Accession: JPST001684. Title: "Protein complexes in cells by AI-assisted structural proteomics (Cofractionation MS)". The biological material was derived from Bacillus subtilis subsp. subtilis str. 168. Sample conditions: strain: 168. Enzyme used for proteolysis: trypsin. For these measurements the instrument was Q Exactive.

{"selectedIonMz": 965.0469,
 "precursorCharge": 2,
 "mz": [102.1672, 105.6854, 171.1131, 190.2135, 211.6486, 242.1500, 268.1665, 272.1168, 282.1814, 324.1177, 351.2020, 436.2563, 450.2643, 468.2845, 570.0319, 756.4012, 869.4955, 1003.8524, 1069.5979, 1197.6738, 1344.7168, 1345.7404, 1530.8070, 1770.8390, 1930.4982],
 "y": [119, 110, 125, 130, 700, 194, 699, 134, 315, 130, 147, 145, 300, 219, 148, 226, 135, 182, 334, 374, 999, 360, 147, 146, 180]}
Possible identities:
- VSVLSVFQSLLAAYLYR, 0.90
Formula: C92H145N21O24
Matched intensity: 47%
Backbone bonds with an ion: 6 of 16
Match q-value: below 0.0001
Protein match: Surfactin synthase subunit 1 (srfAA, P27206)
Residues: 248-264
Order not shown by the fragments: V1-L4, S5-V6, S9-L10, A12-R17
Matched peaks: 268.17 is b3-H2O, 468.28 is b5-H2O, 756.40 is y6, 869.50 is y7, 1069.60 is y9, 1197.67 is y10, 1344.72 is y11, 1530.81 is y13